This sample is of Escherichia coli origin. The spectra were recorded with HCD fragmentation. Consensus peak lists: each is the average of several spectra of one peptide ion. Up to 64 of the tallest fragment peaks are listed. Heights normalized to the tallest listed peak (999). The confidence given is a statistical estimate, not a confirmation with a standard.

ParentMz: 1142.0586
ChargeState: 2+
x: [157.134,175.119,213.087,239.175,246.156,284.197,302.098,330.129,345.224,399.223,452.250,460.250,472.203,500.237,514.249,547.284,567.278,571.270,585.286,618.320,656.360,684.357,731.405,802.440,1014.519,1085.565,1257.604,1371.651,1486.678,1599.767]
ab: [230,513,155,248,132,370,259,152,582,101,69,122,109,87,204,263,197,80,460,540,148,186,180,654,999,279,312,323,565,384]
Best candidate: LAVADDVIDNN[+0.9840]GAPDAIASDVAR
Est. probability: 95%
Lower-ranked matches: nothing close
Modifications: deamidation on N11
Calculated monoisotopic mass: 2282.1026 Da
From protein: Dephospho-CoA kinase (coaE, P0A6I9)
Protein positions: 166-188
Marked peaks: [(157.13, "a2"), (175.12, "y1"), (213.09, "int(PD)"), (246.16, "y2"), (284.20, "b3"), (302.10, "int(ADD)"), (330.13, "int(DDV)"), (345.22, "y3"), (452.25, "b5-H2O"), (460.25, "y4"), (547.28, "y5"), (567.28, "b6-H2O"), (585.29, "b6"), (618.32, "y6"), (656.36, "a7"), (684.36, "b7"), (731.41, "y7"), (802.44, "y8"), (1014.52, "y10"), (1085.57, "y11"), (1257.60, "y13"), (1371.65, "y14"), (1486.68, "y15"), (1599.77, "y16")]